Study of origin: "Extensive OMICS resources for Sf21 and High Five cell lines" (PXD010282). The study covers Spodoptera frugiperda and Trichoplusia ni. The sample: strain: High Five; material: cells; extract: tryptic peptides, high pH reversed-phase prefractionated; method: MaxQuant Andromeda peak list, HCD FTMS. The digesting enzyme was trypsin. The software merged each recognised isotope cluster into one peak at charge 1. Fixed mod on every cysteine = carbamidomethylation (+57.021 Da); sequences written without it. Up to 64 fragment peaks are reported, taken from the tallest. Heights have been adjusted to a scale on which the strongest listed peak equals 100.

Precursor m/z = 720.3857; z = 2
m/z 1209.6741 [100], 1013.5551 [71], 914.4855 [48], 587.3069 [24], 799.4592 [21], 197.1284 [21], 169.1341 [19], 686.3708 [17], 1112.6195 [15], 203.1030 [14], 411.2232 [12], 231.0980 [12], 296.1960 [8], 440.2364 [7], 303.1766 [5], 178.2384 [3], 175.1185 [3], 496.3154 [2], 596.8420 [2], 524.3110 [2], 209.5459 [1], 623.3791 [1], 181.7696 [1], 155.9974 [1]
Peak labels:
175.1185	y1
303.1766	y2
440.2364	y3
587.3069	y4
686.3708	y5
799.4592	y6
914.4855	y7
1013.5551	y8
1112.6195	y9
1209.6741	y10
231.0980	b2
203.1030	a2
169.1341	int. PV-CO
197.1284	int. PV
296.1960	int. PVV
411.2232	int. PVVD
524.3110	int. PVVDL
623.3791	int. PVVDLV
Shortlist:
  TEPVVDLVFHQR (almost certain)
Molecular formula: C65H102N18O19 | Explained intensity: 97% | Bond coverage: 10 of 11 | Measured neutral mass: 1438.757 Da | Cleavage: one end was not made by the enzyme | Residues the ladder does not order: T1-E2